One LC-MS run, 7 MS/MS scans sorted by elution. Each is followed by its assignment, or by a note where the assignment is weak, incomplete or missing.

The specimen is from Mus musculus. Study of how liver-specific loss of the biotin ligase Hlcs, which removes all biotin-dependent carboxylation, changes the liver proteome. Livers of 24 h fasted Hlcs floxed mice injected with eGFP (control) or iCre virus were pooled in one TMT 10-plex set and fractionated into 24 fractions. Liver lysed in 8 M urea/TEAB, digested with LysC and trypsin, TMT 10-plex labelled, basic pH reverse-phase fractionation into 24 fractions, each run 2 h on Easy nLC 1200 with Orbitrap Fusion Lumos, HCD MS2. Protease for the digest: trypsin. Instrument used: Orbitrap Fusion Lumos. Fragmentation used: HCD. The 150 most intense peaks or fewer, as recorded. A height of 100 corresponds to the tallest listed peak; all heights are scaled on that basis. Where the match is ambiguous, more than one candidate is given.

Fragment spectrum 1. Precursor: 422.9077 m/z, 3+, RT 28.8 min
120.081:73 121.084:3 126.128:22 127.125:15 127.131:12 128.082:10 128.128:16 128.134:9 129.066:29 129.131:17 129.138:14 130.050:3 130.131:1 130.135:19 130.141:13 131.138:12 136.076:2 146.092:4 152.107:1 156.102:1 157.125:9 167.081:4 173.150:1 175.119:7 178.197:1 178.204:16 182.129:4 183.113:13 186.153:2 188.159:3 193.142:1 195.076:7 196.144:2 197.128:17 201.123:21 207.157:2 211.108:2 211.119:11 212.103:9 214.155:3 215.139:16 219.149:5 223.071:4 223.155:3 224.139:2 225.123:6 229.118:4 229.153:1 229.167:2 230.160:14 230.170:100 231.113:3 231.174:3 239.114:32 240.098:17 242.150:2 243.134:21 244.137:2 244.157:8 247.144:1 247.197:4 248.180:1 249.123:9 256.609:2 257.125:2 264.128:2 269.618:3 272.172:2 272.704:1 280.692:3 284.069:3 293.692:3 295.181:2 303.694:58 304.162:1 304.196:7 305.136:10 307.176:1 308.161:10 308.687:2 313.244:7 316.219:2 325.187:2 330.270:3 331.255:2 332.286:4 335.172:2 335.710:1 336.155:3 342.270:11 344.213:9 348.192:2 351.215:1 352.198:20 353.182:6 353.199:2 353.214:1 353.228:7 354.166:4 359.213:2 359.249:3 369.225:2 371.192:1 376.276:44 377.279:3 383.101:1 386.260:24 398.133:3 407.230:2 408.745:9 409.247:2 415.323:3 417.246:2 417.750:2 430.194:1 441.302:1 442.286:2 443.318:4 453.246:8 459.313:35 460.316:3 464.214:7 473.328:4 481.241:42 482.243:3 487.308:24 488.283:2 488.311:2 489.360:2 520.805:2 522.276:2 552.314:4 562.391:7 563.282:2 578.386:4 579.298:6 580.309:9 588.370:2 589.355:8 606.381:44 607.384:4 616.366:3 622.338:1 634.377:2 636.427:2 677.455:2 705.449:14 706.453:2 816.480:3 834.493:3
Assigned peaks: no ion series assigned
Candidate: no peptide assigned

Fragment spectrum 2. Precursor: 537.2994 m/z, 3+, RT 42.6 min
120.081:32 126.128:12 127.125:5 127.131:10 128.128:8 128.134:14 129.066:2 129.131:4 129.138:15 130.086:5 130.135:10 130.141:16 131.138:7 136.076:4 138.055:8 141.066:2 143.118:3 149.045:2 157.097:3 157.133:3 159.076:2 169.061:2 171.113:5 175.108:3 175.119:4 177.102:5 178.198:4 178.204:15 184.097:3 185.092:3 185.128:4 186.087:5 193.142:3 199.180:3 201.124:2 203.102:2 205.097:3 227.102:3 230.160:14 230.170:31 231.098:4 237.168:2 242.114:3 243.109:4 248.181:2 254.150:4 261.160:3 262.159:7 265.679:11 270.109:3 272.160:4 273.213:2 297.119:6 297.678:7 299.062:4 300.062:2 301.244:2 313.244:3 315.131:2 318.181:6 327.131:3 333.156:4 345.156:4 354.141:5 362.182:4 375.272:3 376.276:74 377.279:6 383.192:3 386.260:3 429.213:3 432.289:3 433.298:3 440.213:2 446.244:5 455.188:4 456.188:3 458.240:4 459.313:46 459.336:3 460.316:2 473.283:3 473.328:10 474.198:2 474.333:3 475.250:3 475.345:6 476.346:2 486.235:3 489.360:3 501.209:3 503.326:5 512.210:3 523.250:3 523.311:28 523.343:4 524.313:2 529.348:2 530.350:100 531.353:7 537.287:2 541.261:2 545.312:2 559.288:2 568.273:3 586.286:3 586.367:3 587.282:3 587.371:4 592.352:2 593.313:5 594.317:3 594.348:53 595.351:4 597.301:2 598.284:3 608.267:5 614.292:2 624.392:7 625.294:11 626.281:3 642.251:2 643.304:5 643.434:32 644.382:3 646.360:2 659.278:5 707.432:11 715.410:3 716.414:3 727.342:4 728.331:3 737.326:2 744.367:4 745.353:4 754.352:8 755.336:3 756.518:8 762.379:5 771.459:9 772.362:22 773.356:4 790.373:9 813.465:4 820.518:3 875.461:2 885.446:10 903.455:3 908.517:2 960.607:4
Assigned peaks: 530.35 y3-CH4SO | 376.28 y1 | 594.35 y3 | 459.31 y2-CH4SO | 643.43 y4-CH4SO | 120.08 imm. F | 230.17 whole tag | 523.31 y2 | 772.36 b8-H2O | 130.14 tag reporter | 129.14 tag reporter | 230.16 y2-CH4SO 2+ | 128.13 tag reporter | 126.13 tag reporter | 625.29 b7-H2O | 265.68 y3-CH4SO 2+ | 707.43 y4 | 130.14 tag reporter | 885.45 b9-H2O | 127.13 tag reporter | 790.37 b8 | 128.13 tag reporter | 756.52 y5-CH4SO | 262.16 y2 2+ | 531.35 y3-CH4SO isotope | 131.14 tag reporter | 297.68 y3 2+ | 377.28 y1 isotope | 318.18 int GFL | 297.12 int EGQ-H2O | 171.11 b2 | 762.38 a8 | 643.30 b7 | 127.13 tag reporter | 272.16 b3 | 129.13 tag reporter | 333.16 int QGF | 595.35 y3 isotope | 254.15 b3-H2O | 243.11 int GQG | 960.61 y7-CH4SO | 143.12 a2 | 586.29 b6 | 568.27 b6-H2O | 903.46 b9 | 383.19 b4-H2O | 626.28 b7-NH3 | 820.52 y5 | 875.46 a9 | 460.32 y2-CH4SO isotope | 440.21 b5-H2O | 524.31 y2 isotope | 315.13 int EGQ
Candidate: IGTEGQGFLIAM(+15.99)K(+229.16), 99%
Elemental formula: C69[13C]4H121N16[15N]O21S
Mass error: +1.0 ppm
Backbone bonds with an ion: 9 of 12
Stretches of unproven order: I1-G2, E4-Q6

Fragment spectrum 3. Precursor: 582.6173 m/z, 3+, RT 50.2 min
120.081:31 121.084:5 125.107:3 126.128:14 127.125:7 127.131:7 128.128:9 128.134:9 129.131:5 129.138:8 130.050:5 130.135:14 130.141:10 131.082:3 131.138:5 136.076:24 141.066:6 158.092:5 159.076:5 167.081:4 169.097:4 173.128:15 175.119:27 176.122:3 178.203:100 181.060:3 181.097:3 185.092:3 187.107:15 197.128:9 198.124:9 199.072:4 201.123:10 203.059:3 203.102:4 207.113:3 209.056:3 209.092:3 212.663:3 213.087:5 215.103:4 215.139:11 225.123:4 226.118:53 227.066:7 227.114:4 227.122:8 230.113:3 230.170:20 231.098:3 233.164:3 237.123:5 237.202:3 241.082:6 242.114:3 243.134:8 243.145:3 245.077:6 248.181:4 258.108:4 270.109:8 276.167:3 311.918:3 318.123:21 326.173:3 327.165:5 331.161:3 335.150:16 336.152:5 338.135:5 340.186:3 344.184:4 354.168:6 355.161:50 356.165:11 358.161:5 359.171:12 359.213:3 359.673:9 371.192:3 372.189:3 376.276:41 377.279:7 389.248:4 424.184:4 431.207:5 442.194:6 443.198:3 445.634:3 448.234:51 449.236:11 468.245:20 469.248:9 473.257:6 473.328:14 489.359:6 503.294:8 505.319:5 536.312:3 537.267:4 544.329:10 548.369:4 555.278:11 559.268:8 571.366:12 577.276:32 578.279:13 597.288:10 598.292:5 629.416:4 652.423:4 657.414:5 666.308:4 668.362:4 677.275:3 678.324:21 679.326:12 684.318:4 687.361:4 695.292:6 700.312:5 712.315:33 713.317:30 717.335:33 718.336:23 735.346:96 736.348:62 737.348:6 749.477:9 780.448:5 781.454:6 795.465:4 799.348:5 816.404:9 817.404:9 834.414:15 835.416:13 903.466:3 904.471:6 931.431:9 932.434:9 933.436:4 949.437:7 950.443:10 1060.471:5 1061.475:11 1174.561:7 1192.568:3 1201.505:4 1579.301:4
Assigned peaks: 735.35 y6 | 736.35 y6 isotope | 448.23 y3 | 355.16 int PQE | 712.32 int PQELED | 717.34 y6-H2O | 577.28 y4 | 713.32 int PQELED isotope | 175.12 y1 | 718.34 y6-H2O isotope | 678.32 y5 | 318.12 y2-NH3 | 468.25 int PQEL | 335.15 y2 | 834.41 y7 | 173.13 a2 | 130.14 tag reporter | 126.13 tag reporter | 578.28 y4 isotope | 835.42 y7 isotope | 359.17 y6-H2O 2+ | 679.33 y5 isotope | 555.28 b5 | 449.24 y3 isotope | 356.17 int PQE isotope | 201.12 b2 | 597.29 int PQELE | 130.14 tag reporter | 932.43 y8-H2O isotope | 128.13 tag reporter | 817.40 y7-H2O isotope | 931.43 y8-H2O | 816.40 y7-H2O | 359.67 y6-H2O 2+ isotope | 469.25 int PQEL isotope | 128.13 tag reporter | 129.14 tag reporter | 559.27 y4-H2O | 127.13 tag reporter | 127.13 tag reporter | 949.44 y8 | 442.19 int SPQE | 737.35 y6 2nd isotope | 431.21 y3-NH3 | 158.09 y1-NH3 | 129.13 tag reporter | 598.29 int PQELE isotope | 1060.47 y9-H2O | 336.15 y2 isotope | 131.14 tag reporter | 358.16 int LED | 537.27 b5-H2O | 933.44 y8-H2O 2nd isotope | 344.18 int TEL | 668.36 b6 | 443.20 int SPQE isotope | 176.12 y1 isotope | 371.19 int QEL | 326.17 int TEL-H2O
Candidate: LSPQELEDVGTELC(+57.02)R, 99%
Elemental formula: C72H120N20O28S
Mass error: -0.1 ppm
Backbone bonds with an ion: 11 of 14
Stretches of unproven order: L1-S2, P3-E5

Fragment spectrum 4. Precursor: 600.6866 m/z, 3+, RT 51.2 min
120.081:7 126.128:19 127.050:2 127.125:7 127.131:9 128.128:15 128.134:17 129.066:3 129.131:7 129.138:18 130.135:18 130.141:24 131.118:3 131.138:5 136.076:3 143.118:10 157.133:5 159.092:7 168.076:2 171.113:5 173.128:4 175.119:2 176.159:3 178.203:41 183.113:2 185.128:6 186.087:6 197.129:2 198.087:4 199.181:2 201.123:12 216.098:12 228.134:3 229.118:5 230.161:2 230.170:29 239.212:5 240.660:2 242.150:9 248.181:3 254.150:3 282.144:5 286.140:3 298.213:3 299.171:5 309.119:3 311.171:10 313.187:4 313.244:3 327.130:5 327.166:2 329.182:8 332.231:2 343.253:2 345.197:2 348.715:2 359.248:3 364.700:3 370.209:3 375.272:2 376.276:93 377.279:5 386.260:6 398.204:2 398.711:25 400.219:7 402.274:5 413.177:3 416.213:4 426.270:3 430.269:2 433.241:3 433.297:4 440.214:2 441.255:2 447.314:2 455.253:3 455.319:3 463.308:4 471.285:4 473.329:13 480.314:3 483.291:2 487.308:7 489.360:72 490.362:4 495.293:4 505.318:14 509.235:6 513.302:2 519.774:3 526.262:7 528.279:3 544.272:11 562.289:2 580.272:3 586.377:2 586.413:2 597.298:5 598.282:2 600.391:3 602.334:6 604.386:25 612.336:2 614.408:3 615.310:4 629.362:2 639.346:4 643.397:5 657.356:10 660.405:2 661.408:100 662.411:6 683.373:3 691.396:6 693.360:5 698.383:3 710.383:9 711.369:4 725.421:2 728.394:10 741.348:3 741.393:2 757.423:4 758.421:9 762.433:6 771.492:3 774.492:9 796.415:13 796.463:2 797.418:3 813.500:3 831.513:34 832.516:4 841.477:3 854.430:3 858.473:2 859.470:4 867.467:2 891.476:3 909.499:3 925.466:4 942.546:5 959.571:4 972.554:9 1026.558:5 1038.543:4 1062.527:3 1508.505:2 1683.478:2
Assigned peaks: 661.41 y4 | 376.28 y1 | 489.36 y2 | 831.51 y6 | 230.17 whole tag | 604.39 y3 | 130.14 tag reporter | 126.13 tag reporter | 129.14 tag reporter | 130.14 tag reporter | 128.13 tag reporter | 128.13 tag reporter | 216.10 int SQ | 201.12 b2 | 544.27 b5 | 143.12 int GL-CO | 657.36 b6 | 728.39 b7 | 311.17 b3-H2O | 242.15 int QL | 127.13 tag reporter | 710.38 b7-H2O | 774.49 y5 | 329.18 b3 | 127.13 tag reporter | 400.22 int SQLA | 526.26 b5-H2O | 129.13 tag reporter | 662.41 y4 isotope | 186.09 int QG | 185.13 int LA | 229.12 int DL | 299.17 int LQG | 171.11 int GL | 131.14 tag reporter | 377.28 y1 isotope | 643.40 y4-H2O | 1026.56 b10 | 157.13 int LA-CO | 942.55 y7-NH3 | 711.37 b7-NH3 | 832.52 y6 isotope | 471.29 y7-H2O 2+ | 959.57 y7 | 313.19 int QLA | 490.36 y2 isotope | 173.13 a2 | 639.35 b6-H2O | 198.09 int SQ-H2O | 416.21 b4 | 841.48 b8 | 370.21 int ALQG | 813.50 y6-H2O | 228.13 int GLG | 286.14 int LGD | 426.27 int QLAL | 298.21 int LAL | 359.25 y1-NH3 | 398.20 b4-H2O | 586.38 y3-H2O | 629.36 a6 | 183.11 b2-H2O
Candidate: LSQSQLALQGLGDLK(+229.16), 99%
Elemental formula: C76[13C]4H139N20[15N]O25
Mass error: +1.3 ppm
Backbone bonds with an ion: 13 of 14
Stretches of unproven order: L1-S2

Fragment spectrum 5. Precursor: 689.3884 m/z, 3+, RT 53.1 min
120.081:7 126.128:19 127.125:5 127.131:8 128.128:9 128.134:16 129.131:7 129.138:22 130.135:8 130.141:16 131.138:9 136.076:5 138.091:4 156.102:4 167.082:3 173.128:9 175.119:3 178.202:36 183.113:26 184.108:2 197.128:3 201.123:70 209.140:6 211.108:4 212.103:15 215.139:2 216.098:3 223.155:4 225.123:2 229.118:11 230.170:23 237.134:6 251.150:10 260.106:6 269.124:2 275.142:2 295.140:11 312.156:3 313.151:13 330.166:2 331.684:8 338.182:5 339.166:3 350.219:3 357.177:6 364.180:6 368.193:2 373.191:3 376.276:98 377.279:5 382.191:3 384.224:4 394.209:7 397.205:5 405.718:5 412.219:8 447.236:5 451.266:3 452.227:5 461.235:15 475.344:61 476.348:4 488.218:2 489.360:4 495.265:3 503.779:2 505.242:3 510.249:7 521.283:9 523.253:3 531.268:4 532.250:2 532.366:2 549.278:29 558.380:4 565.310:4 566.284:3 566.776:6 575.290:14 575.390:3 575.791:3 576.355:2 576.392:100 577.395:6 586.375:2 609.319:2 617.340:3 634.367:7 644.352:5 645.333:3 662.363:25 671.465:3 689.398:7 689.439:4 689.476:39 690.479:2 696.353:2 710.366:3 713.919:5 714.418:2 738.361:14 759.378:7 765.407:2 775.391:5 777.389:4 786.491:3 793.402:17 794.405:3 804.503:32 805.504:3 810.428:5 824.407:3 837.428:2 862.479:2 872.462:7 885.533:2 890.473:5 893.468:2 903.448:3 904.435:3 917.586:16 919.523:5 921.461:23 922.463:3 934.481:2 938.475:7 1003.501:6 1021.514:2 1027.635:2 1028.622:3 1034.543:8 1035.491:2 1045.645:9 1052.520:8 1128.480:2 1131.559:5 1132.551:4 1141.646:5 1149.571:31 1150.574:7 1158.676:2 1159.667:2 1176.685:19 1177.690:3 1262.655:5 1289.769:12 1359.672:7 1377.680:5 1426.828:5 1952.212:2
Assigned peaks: 576.39 y3 | 376.28 y1 | 201.12 a2 | 475.34 y2 | 804.50 y5 | 1149.57 b10 | 549.28 int PNTVH | 662.36 int PNTVHL | 230.17 whole tag | 129.14 tag reporter | 126.13 tag reporter | 1176.69 y8 | 917.59 y6 | 130.14 tag reporter | 128.13 tag reporter | 212.10 int PN | 575.29 b10 2+ | 313.15 int PNT | 1289.77 y9 | 295.14 int PNT-H2O | 229.12 b2 | 251.15 int HL | 131.14 tag reporter | 1045.65 y7 | 128.13 tag reporter | 127.13 tag reporter | 130.14 tag reporter | 412.22 int VPNT | 872.46 b8-H2O | 1150.57 b10 isotope | 510.25 int HLMQ | 129.13 tag reporter | 759.38 b7-H2O | 1359.67 b12-H2O | 1003.50 b9-H2O | 260.11 int MQ | 566.78 b10-NH3 2+ | 209.14 int VH-CO | 357.18 int QLD | 237.13 int VH | 577.40 y3 isotope | 452.23 int NTVH | 890.47 b8 | 377.28 y1 isotope | 338.18 int TVH | 1426.83 y10 | 919.52 y14 2+ | 1377.68 b12 | 127.13 tag reporter | 1262.66 b11 | 713.92 y10 2+ | 1131.56 b10-H2O | 223.16 int HL-CO | 476.35 y2 isotope | 558.38 y3-H2O | 211.11 b2-H2O | 777.39 b7 | 786.49 y5-H2O | 373.19 int LMQ | 382.19 int HLM | 350.22 int VHL | 216.10 int NT | 197.13 int VP | 312.16 int DIT-H2O | 575.79 b10 2+ isotope | 805.50 y5 isotope | 451.27 int TVHL | 1028.62 y7-NH3 | 523.25 b5-H2O | 671.47 y4-H2O | 566.28 b10-H2O 2+ | 1177.69 y8 isotope | 1158.68 y8-H2O | 184.11 int PN-CO | 488.22 int MQLD | 837.43 b15-NH3 2+ | 1021.51 b9 | 215.14 int IT | 714.42 y10 2+ isotope | 862.48 y13-NH3 2+ | 330.17 int DIT | 1027.64 y7-H2O
Candidate: EVPNTVHLMQLDITVK(+229.16), 99%
Elemental formula: C89[13C]4H157N22[15N]O27S
Mass error: -0.5 ppm
Backbone bonds with an ion: 11 of 15
Stretches of unproven order: E1-V2, P3-V6

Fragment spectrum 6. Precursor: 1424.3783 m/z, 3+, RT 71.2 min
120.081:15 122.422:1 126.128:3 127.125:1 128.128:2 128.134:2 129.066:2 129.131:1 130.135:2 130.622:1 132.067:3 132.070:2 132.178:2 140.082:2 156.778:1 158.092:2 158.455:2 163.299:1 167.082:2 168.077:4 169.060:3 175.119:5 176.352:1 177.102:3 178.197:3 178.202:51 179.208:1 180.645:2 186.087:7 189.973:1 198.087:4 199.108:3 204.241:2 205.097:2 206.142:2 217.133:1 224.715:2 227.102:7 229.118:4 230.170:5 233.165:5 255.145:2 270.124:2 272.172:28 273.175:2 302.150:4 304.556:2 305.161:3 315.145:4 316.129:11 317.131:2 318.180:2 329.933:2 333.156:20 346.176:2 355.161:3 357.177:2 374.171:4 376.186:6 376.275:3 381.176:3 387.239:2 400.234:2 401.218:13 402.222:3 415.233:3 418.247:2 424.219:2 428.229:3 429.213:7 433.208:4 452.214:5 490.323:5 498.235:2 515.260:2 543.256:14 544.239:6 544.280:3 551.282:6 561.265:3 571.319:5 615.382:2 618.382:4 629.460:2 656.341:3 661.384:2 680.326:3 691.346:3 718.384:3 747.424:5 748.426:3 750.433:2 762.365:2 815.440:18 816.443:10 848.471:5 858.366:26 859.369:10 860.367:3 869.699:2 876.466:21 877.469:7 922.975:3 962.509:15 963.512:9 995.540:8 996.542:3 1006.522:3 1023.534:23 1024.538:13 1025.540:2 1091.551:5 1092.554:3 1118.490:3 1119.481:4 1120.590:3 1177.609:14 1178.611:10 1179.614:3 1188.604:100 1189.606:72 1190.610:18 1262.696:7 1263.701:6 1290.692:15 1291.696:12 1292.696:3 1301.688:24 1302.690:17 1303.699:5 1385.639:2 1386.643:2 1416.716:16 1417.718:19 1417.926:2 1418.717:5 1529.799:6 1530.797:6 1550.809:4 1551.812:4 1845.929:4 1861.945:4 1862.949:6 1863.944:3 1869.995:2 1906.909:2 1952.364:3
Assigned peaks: 1188.60 y10 | 1189.61 y10 isotope | 272.17 y2 | 1301.69 y11 | 333.16 int QGF | 1417.72 prec-H2O 3+ | 1190.61 y10 2nd isotope | 815.44 y7 | 1302.69 y11 isotope | 1416.72 y12 | 962.51 y8 | 120.08 imm. F | 401.22 y3 | 816.44 y7 isotope | 963.51 y8 isotope | 376.19 int FID | 1529.80 y13 | 1530.80 y13 isotope | 1862.95 y16 isotope | 230.17 whole tag | 1303.70 y11 2nd isotope | 747.42 b5-CH4SO | 175.12 y1 | 571.32 y5 | 1091.55 y9 | 374.17 int PEF | 302.15 int PFG | 1861.95 y16 | 433.21 int GFID | 1863.94 y16 2nd isotope | 402.22 y3 isotope | 544.28 int PFGLE | 1092.55 y9 isotope | 415.23 int PFGL | 748.43 b5-CH4SO isotope | 126.13 tag reporter | 718.38 y6 | 128.13 tag reporter | 273.18 y2 isotope | 255.15 y2-NH3 | 318.18 int GFI | 130.14 tag reporter | 158.09 y1-NH3 | 128.13 tag reporter | 127.13 tag reporter | 129.13 tag reporter
Candidate: (+229.16)-AYLM(+15.99)SQPLAYHTPDC(+57.02)GK(+229.16)QGFIDLPEFPFGLEPR via the M+2 peak, 40%; (+229.16)-AYLM(+15.99)SQ(+0.98)PLAYHTPDC(+57.02)GK(+229.16)QGFIDLPEFPFGLEPR via the M+1 peak, 30%; (+229.16)-AYLM(+15.99)SQPLAYHTPDC(+57.02)GK(+229.16)Q(+0.98)GFIDLPEFPFGLEPR via the M+1 peak, 15%

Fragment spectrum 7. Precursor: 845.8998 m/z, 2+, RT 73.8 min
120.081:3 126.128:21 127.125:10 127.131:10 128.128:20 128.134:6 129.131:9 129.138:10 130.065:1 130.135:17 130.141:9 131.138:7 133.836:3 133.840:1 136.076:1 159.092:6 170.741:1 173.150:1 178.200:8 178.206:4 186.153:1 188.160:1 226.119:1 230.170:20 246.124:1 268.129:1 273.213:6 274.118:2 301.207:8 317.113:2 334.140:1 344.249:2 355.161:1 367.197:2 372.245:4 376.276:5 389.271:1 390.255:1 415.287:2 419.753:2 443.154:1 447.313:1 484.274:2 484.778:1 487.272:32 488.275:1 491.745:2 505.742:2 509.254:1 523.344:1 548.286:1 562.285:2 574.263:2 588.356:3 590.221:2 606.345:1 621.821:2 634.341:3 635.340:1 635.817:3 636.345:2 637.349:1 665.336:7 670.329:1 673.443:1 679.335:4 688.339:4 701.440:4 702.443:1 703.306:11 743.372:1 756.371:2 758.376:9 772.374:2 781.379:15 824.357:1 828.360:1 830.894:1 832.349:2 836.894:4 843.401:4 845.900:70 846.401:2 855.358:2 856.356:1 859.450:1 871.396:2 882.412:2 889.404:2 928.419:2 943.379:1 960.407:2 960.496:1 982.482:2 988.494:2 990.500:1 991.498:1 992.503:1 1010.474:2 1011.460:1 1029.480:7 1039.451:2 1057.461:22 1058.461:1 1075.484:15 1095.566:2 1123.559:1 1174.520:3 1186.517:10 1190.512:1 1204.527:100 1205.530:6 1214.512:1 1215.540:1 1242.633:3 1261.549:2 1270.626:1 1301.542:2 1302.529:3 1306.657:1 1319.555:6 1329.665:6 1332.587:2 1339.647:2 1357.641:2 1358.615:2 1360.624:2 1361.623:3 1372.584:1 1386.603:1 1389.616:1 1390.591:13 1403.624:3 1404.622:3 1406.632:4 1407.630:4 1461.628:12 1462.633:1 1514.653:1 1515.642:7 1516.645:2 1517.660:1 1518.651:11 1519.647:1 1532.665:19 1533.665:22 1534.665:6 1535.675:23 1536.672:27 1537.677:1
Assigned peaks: 1204.53 y9 | 845.90 prec 2+ | 487.27 b3 | 1057.46 y8 | 126.13 tag reporter | 230.17 whole tag | 128.13 tag reporter | 130.14 tag reporter | 1390.59 y11 | 127.13 tag reporter | 127.13 tag reporter | 1186.52 y9-H2O | 129.14 tag reporter | 129.13 tag reporter | 130.14 tag reporter | 301.21 b1 | 131.14 tag reporter | 128.13 tag reporter | 1319.56 y10 | 273.21 a1 | 159.09 imm. W | 1205.53 y9 isotope | 372.25 b2 | 836.89 prec-H2O 2+ | 1242.63 a9 | 120.08 imm. F | 634.34 b4 | 1302.53 y10-NH3 | 832.35 y6 | 1010.47 b7 | 1339.65 b10-H2O | 1095.57 a8 | 344.25 a2 | 846.40 prec 2+ isotope | 1039.45 y8-H2O | 960.41 y7 | 1301.54 y10-H2O | 982.48 a7 | 274.12 int SW | 246.12 int SW-CO | 1123.56 b8 | 606.35 a4 | 943.38 y7-NH3 | 635.34 b4 isotope | 1270.63 b9 | 334.14 y2 | 226.12 int PQ | 859.45 b6 | 1058.46 y8 isotope | 488.28 b3 isotope | 1372.58 y11-H2O
Candidate: (+229.16)-AADFPQELFSWE, carrying a sodium ion in place of a proton (+21.982 Da) at an undetermined site, 90%